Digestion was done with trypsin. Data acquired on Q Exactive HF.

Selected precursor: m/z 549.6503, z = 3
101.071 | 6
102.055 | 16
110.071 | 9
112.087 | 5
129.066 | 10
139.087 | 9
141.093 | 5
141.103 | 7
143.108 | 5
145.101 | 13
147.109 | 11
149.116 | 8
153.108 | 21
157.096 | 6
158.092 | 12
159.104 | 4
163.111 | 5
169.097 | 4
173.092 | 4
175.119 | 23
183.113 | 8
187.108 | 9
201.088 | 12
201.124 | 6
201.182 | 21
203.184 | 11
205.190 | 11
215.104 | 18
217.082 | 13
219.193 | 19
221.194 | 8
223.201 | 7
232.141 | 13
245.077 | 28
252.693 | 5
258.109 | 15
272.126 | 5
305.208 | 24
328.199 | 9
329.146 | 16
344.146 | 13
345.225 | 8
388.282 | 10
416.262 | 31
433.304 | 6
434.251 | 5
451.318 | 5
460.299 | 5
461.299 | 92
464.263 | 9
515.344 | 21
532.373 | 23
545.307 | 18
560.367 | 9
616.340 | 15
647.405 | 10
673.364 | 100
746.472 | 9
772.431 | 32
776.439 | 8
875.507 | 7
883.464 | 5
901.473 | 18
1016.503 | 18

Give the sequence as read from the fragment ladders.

Converting the precursor at m/z 549.6503 (3+) to neutral mass gives 1645.929 Da.

Beginning at water plus a proton (19.018), read the y ions from the C-terminus:
y1 175.119: +156.101 = R
y2 232.141: +57.022 = G
y3 345.225: +113.084 = L/I
y4 416.262: +71.037 = A
y5 545.307: +129.045 = E
y6 616.340: +71.033 = A
y7 673.364: +57.024 = G
y8 772.431: +99.067 = V
y9 901.473: +129.042 = E
y10 1016.503: +115.030 = D
End of the y ladder to MH+: 630.43 = residues left unassigned

Start at 1.007 (a proton) and follow the b series from the N-terminus:
b2 532.373: +531.366 = tentatively K(+304.21) + V, order unknown
b4 746.472: +214.099 = tentatively D + V, order unknown
b5 875.507: +129.035 = E

Between the cleavages of b 532.373 and y 1016.503, by the precursor mass: 99.07 = V

Combined: [531.366]VDEVGAEALGR. These steps give only the mass of each gap. Leu and Ile weigh the same, so both are written L.

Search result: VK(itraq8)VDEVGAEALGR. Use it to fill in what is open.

- VK(itraq8): calculated 531.369, observed 531.366
Calculated mass 1645.931 Da; observed 1645.929 Da.

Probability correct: 99%
Fragment ions: 175.119 [y1] | 232.141 [y2] | 345.225 [y3] | 416.262 [y4] | 545.307 [y5] | 616.340 [y6] | 673.364 [y7] | 772.431 [y8] | 901.473 [y9] | 1016.503 [y10] | 532.373 [b2] | 746.472 [b4] | 875.507 [b5] | 158.092 [y1-NH3] | 328.199 [y3-NH3] | 883.464 [y9-H2O] | 515.344 [b2-NH3] | 258.109 [GAE internal] | 272.126 [AEA internal] | 329.146 [GAEA internal] | 344.146 [VDE internal] | 647.405 [K(itraq8)VD internal] | 102.055 [Imm-E] | 112.087 [Imm-R-NH3]